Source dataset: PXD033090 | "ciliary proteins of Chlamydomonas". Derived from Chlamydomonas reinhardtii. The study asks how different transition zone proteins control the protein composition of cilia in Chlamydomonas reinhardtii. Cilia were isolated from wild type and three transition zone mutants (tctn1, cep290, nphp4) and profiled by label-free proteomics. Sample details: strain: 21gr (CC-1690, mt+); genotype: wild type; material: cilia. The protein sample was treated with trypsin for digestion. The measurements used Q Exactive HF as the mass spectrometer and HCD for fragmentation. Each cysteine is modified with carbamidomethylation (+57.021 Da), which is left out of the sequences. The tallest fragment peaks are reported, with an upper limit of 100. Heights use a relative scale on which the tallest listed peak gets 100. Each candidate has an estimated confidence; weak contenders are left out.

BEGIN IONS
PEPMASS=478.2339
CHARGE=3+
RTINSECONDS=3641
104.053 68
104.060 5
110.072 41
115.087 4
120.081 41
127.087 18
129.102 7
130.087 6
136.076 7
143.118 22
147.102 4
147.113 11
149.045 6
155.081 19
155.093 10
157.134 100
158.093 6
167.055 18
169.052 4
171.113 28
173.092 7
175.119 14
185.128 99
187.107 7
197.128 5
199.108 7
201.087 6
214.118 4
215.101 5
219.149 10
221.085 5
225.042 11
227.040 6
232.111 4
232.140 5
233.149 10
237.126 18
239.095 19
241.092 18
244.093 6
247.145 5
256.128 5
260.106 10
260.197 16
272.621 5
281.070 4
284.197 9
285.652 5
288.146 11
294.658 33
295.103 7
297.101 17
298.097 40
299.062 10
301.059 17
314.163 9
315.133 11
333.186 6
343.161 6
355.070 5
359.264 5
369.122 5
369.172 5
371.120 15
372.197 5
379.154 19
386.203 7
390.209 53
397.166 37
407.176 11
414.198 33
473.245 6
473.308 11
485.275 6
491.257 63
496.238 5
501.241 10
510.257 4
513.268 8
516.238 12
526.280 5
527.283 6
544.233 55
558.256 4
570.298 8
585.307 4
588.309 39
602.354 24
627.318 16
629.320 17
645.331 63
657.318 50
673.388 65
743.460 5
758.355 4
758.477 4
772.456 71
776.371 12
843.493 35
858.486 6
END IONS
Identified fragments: y1 at 175.119, y2 at 232.140, y3 at 333.186, y4 at 390.209, y5 at 491.257, y6 at 588.309, y6++ at 294.658, y7 at 645.331, y8 at 776.371, b2 at 298.097, b3 at 397.166, b4 at 544.233, b4++ at 272.621, b5 at 657.318, y1-NH3 at 158.093, y4-H2O at 372.197, y5-H2O at 473.245, y5-H2O++ at 237.126, y6-H2O at 570.298, y6-H2O++ at 285.652, y7-H2O at 627.318, y7-H2O++ at 314.163, y8-H2O at 758.355, y10-NH3++ at 510.257, b3-H2O at 379.154, a3 at 369.172, a4 at 516.238, a5 at 629.320, GP-CO internal at 127.087, GP internal at 155.081, PT-CO internal at 171.113, PT internal at 199.108, VF-CO internal at 219.149, CV-CO internal at 232.111, VF internal at 247.145, GPT internal at 256.128, CV internal at 260.106, CVF internal at 407.176, PTGTG internal at 414.198, imm M at 104.053, imm H at 110.072, imm F at 120.081
Sequences that fit:
1) HCVFLMGPTGTGR [99%]
Calculated monoisotopic mass: 1431.6751 Da | Share of listed intensity explained: 53% | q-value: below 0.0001 | Observed mass: 1431.680 Da
Likely also present: LAVAENVLK, 2+, precursor 478.79. Ions: y1 at 147.113, b2 at 185.128, y2 at 260.197, b3 at 284.197, y3 at 359.264, y4 at 473.308, y5 at 602.354, y6 at 673.388, y7 at 772.456, y8 at 843.493